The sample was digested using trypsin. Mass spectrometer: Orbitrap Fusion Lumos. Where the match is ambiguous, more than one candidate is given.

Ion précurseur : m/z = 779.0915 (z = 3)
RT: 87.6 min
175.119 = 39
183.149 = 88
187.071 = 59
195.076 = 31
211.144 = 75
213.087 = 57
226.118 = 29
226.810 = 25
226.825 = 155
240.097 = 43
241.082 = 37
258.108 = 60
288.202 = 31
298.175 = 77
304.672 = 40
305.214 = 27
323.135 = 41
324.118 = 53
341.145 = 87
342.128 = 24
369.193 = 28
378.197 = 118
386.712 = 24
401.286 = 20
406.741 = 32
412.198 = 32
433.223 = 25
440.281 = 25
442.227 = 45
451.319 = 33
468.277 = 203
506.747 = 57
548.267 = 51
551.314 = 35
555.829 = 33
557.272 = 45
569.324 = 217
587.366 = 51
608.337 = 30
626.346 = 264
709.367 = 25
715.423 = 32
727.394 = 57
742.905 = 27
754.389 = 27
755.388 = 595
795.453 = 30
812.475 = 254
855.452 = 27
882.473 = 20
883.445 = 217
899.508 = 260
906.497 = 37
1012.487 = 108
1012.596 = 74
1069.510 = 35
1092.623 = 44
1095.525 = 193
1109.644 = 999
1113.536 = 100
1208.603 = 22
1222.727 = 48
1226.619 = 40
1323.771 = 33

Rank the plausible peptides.
(tmtpro)-YTGEQETLPLSPQWILR
Match probability: 0.99

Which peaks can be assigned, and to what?
175.119 → y1
183.149 → LP-CO internal
187.071 → GE internal
211.144 → LP internal
226.118 → PQ internal
240.097 → EQ-H2O internal
258.108 → EQ internal
288.202 → y2
298.175 → PLS internal
305.214 → intact tag
401.286 → y3
406.741 → y6²⁺
412.198 → PQW internal
440.281 → a1
468.277 → b1
551.314 → b2-H2O
569.324 → b2
587.366 → y4
608.337 → b3-H2O
626.346 → b3
709.367 → PLSPQW internal
715.423 → y5
727.394 → a4
755.388 → b4
795.453 → y6-NH3
812.475 → y6
855.452 → a5
883.445 → b5
899.508 → y7
1012.487 → b6
1012.596 → y8
1092.623 → y9-NH3
1095.525 → b7-H2O
1109.644 → y9
1113.536 → b7
1208.603 → b8-H2O
1222.727 → y10
1226.619 → b8
1323.771 → y11

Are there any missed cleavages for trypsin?
No missed sites.

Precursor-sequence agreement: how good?
From the calculated m/z, 779.0921, an error of -0.8 ppm follows.

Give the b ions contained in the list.
b1, b2, b3, b4, b5, b6, b7 and b8.